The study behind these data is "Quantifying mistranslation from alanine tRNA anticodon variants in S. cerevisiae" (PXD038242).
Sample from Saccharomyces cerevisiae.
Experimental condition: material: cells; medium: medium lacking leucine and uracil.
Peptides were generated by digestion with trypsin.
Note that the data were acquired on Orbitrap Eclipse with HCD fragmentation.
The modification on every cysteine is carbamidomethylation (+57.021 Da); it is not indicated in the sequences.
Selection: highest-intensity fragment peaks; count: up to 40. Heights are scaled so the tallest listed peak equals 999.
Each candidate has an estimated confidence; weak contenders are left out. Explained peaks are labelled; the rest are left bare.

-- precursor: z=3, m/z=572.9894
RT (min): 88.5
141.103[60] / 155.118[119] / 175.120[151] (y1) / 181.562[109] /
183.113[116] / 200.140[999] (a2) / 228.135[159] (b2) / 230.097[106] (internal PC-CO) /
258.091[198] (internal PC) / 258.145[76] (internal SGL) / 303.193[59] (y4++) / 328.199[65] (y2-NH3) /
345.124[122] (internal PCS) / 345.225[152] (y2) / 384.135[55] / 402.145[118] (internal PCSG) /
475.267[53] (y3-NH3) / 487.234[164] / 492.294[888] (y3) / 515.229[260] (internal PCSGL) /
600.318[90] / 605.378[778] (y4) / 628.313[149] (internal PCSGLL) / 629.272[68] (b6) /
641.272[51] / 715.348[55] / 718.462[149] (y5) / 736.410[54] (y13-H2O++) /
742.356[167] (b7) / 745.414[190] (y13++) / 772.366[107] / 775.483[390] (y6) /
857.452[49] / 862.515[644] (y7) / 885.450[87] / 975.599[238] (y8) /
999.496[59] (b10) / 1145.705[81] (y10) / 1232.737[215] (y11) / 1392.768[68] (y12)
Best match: NIPCSGLLSGLIFK(ac)R
ID confidence: 99%
Mods: acetylation on K14 | Calculated monoisotopic mass: 1715.9393 Da | Mass error: +4.1 ppm | Share of listed intensity explained: 86% | From protein: Long-chain-fatty-acid--CoA ligase 4 (FAA4, P47912) | Protein positions: 400-414 | Organism: Saccharomyces cerevisiae | Measured neutral mass: 1715.946 Da | Order not fixed by the main ion series: N1-I2